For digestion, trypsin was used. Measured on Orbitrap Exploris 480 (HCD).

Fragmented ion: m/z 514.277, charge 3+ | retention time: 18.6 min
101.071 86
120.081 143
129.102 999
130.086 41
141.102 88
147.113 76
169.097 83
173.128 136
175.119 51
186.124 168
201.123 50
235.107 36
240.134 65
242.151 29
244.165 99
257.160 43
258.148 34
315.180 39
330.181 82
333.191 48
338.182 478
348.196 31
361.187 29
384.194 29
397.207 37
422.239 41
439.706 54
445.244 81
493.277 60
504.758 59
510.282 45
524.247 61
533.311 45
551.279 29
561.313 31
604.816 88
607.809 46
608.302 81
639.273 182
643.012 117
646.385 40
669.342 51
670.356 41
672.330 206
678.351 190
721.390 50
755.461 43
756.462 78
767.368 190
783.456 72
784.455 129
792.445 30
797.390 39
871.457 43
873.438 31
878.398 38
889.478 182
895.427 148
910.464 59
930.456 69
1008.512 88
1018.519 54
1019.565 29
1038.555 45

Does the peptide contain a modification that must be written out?
None to report.

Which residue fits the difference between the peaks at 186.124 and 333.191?
Taking the difference yields 147.067, in agreement with phenylalanine (F), residue mass 147.068.

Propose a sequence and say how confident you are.
#1 GKFSIIQKDADYR (confidence 99%)

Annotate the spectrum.
Q immonium at 101.071, F immonium at 120.081, b2-17 at 169.097, y1 at 175.119, b2 at 186.124, b3-18 at 315.180, b3 at 333.191, y2 at 338.182, y7-17^2 at 439.706, y8^2 at 504.758, y4 at 524.247, b5 at 533.311, y10^2 at 604.816, y5 at 639.273, y11-18^2 at 669.342, y11^2 at 678.351, y6 at 767.368, y7-17 at 878.398, y7 at 895.427, y8 at 1008.512
Likely interfering peptide: KPAKDQEQLKPALDAFQK (4+), giving y1 at 147.113, y3 at 422.239, y4 at 493.277, y5 at 608.302, y6 at 721.390, y8 at 889.478, b9 at 1038.555